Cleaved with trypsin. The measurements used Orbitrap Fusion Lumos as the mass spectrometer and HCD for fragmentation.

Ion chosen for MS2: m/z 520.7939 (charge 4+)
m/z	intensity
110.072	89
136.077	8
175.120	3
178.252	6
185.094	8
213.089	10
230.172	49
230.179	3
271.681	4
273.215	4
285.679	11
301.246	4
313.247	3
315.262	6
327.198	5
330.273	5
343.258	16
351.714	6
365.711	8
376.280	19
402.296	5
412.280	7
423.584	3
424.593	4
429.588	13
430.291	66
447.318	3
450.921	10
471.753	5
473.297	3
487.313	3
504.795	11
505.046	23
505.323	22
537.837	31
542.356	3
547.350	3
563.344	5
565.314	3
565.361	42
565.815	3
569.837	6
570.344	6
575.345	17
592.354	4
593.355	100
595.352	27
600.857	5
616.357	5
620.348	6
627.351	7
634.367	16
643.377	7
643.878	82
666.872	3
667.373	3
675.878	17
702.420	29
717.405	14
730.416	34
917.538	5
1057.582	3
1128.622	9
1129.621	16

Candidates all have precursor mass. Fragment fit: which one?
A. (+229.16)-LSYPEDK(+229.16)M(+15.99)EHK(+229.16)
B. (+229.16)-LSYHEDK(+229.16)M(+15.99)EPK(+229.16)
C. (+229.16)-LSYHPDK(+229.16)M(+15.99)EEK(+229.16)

C
In terms of matched b and y ions, the counts are 4 for A, 8 for B and 13 for C.

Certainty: confident
Identified fragments: 593.355 -> b3; 110.072 -> immonium H; 643.878 -> y7-64(2+); 430.291 -> b2; 230.172 -> whole tag; 565.361 -> a3; 730.416 -> b4; 537.837 -> y5-64(2+); 702.420 -> a4; 595.352 -> y6-64(2+); 505.046 -> parent-64(4+) iso1; 505.323 -> y2; 376.280 -> y1; 575.345 -> b3-18; 675.878 -> y7(2+); 343.258 -> b1; 634.367 -> y3; 717.405 -> y4-64; 504.795 -> parent-64(4+); 213.089 -> int(PD); 450.921 -> y7(3+); 365.711 -> b4(2+); 136.077 -> immonium Y; 185.094 -> int(PD-28); 627.351 -> y6(2+); 412.280 -> b2-18; 315.262 -> a1; 569.837 -> y5(2+); 471.753 -> b6(2+); 616.357 -> y3-18; 402.296 -> a2; 487.313 -> y2-18; 473.297 -> int(DK(+229.16)); 667.373 -> y7-18(2+) iso1; 666.872 -> y7-18(2+)